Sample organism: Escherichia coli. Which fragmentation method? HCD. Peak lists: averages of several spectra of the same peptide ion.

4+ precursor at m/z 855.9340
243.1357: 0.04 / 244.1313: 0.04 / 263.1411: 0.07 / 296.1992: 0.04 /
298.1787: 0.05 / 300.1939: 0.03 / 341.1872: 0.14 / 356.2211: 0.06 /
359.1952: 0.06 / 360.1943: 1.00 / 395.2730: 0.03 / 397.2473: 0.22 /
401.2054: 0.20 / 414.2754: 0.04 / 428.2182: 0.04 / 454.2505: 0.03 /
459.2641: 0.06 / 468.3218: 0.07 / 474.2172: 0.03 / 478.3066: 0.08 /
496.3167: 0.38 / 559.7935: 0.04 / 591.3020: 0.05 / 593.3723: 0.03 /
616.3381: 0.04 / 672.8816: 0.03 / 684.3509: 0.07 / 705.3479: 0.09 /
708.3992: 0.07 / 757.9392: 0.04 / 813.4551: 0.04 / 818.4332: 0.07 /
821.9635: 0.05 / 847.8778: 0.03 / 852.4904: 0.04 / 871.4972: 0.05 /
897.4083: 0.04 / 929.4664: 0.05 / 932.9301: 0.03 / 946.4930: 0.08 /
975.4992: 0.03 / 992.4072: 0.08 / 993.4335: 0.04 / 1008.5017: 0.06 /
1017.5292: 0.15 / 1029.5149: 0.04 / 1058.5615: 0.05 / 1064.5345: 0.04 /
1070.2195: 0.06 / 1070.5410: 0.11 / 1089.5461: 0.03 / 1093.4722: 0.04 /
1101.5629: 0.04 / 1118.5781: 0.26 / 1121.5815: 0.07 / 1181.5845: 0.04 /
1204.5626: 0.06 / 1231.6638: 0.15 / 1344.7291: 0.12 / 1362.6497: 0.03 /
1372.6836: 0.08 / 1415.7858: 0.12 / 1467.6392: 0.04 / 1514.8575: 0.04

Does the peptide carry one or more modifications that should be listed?
None to report.

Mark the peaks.
454.2505: y4 | 591.3020: y5 +H | 705.3479: y6 +N | 818.4332: y7 +I | 946.4930: y8 +Q | 1017.5292: y9 +A | 1118.5781: y10 +T | 559.7935: y10++ | 1231.6638: y11 +L | 616.3381: y11++ | 672.8816: y12++ +L | 1415.7858: y13 +A | 708.3992: y13++ | 1514.8575: y14 +V | 757.9392: y14++ | 821.9635: y15++ +Q | 871.4972: y16++ +V | 1058.5615: y20++ | 300.1939: b3 +IVS | 975.4992: b9 | 1089.5461: b10 +N | 1204.5626: b11 +D | 1362.6497: b13 +TG | 1070.2195: b30+++ | 401.2054: y7-NH3++ | 929.4664: y8-NH3 | 1101.5629: y10-NH3 | 813.4551: y15-NH3++ | 1070.5410: b30+++ M+1

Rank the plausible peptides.
IVSEFGRDANDTGSTEVQVALLTAQINHLQGH
Confidence: high, 99%

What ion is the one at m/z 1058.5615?
The ion y20++ accounts for m/z 1058.5615: the last 20 residues (GSTEVQVALLTAQINHLQGH), charge 2+.

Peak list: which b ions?
b3, b9, b10, b11, b13 and b30.

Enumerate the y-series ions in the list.
y4, y5, y6, y7, y8, y9, y10, y11, y12, y13, y14, y15, y16 and y20.

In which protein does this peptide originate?
Small ribosomal subunit protein uS15 (rpsO, P0ADZ4), residues 11 to 42.